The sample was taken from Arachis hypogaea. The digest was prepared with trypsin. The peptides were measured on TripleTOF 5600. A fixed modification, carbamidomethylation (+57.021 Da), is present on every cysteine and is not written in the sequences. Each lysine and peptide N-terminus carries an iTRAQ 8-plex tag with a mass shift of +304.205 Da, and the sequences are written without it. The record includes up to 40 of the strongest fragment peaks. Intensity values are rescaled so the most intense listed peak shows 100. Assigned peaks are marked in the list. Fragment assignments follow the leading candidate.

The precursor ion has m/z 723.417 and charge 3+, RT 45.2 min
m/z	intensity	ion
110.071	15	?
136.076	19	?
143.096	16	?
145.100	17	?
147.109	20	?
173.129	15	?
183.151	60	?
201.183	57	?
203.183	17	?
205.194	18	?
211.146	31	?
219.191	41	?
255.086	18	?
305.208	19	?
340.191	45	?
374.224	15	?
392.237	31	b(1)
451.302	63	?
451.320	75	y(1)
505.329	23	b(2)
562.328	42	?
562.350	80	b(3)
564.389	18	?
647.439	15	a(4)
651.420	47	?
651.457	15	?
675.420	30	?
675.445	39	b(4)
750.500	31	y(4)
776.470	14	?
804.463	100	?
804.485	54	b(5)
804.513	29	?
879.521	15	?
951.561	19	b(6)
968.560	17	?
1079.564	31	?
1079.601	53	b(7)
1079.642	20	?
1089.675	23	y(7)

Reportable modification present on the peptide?
No, none.

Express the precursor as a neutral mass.
The calculation (m/z − 1.00728) × 3 returns 2167.229 Da.

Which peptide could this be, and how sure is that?
SLGIEFQPLEVSLK
Confidence: 0.99
Other candidates: -